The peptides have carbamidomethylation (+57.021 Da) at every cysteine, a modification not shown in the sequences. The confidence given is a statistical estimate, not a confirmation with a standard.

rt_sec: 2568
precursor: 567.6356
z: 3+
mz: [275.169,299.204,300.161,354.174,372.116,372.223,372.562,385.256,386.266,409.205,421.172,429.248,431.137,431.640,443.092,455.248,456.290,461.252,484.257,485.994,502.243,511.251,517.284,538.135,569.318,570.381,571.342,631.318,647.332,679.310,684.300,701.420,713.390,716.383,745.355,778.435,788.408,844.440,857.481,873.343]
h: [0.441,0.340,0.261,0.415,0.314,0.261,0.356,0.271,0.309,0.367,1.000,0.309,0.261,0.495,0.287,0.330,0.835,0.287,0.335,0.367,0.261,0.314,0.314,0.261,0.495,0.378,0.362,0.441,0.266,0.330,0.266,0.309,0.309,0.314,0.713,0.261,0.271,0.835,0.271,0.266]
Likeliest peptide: AAYDIPLIVNMQPAGK
Confidence: 90%
Could also be: none
Modified residues: none
Chemical formula: C77H125N19O22S
Bonds covered: 6 of 15
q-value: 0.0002
From protein: D-xylonate dehydratase (xylD, Q9A9Z2)
Residues: 306-321
Order not shown by the fragments: A1-D4, I5-P6, N10-Q12, A14-K16
Labelled peaks:
275.169 → y3
372.223 → y4
745.355 → y7
844.440 → y8
421.172 → b4
631.318 → b6
857.481 → b8

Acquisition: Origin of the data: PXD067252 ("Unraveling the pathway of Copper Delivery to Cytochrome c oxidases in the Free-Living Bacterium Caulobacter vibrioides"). The sample analysed here came from Caulobacter vibrioides NA1000. Sample conditions: strain: NA1000; material: whole cells. The peptides come from proteins digested with trypsin. Tandem mass spectra were obtained on timsTOF Pro.